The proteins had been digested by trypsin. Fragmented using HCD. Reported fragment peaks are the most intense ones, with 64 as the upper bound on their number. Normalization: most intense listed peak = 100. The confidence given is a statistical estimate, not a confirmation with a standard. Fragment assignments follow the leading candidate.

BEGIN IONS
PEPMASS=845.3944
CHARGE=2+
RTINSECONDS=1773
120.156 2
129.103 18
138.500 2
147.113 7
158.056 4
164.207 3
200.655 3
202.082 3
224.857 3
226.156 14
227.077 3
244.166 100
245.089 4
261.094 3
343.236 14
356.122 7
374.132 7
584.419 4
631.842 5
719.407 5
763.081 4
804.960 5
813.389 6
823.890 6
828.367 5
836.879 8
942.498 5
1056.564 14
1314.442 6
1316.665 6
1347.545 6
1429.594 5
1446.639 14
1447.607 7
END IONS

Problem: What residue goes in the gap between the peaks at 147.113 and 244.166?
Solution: Observed difference: 97.053. Matching residue: proline (P). Residue mass: 97.053.

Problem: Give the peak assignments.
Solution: 147.11 (y1 +K), 244.17 (y2 +P), 343.24 (y3 +V), 584.42 (y5 +KI), 1056.56 (y9), 1316.67 (y11 +ME), 158.06 (b1 +[Carbamyl]-N), 245.09 (b2 +S), 374.13 (b3 +E), 1347.55 (b11), 1446.64 (b12 +V), 129.10 (y1-H2O), 226.16 (y2-H2O), 227.08 (b2-H2O), 356.12 (b3-H2O), 1429.59 (b12-NH3), 836.88 (parent-NH3²⁺), 261.09 (int. EM)

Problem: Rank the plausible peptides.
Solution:
1. [Carbamyl]-NSEMENENDKIVPK: 0.99

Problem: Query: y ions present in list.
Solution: y1, y2, y3, y5, y9 and y11.

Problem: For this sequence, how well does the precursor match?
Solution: m/z (calc) = 845.3911; error = +4.0 ppm.

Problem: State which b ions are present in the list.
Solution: b1, b2, b3, b11 and b12.

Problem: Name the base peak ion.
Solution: At m/z 244.166: y2, corresponding to the last 2 residues (PK), charge 1+.